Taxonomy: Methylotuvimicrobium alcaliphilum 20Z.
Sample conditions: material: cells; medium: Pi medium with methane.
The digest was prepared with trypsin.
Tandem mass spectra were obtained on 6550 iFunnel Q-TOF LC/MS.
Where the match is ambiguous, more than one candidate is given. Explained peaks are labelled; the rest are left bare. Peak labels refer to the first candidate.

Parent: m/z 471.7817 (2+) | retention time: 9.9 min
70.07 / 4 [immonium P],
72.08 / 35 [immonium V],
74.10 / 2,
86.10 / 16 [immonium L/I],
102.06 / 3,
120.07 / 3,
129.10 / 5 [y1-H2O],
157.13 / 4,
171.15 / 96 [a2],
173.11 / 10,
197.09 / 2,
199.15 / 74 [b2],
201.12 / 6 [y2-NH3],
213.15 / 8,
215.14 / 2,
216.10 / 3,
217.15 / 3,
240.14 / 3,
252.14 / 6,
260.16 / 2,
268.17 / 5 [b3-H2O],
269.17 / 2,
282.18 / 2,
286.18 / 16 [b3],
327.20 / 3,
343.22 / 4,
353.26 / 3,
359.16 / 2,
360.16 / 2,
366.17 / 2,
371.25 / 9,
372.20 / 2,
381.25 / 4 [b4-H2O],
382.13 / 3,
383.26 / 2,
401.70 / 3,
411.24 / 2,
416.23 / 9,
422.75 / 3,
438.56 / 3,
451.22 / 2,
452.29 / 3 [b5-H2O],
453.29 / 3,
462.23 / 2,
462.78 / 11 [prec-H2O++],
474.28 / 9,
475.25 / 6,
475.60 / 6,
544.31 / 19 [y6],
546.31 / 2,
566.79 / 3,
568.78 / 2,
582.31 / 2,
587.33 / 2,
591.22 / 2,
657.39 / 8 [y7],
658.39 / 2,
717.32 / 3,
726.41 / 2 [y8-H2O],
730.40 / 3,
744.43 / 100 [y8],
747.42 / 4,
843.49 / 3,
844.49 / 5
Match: VVSLAGPTAK, probability 90%
Formula: C42H75N11O13 | Share of listed intensity explained: 71% | Bonds covered: 3 of 9 | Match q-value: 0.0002 | Protein match: Na(+)-translocating NADH-quinone reductase subunit A (nqrA, G4STG3) | Position in protein: 263-272 | Organism: Methylotuvimicrobium alcaliphilum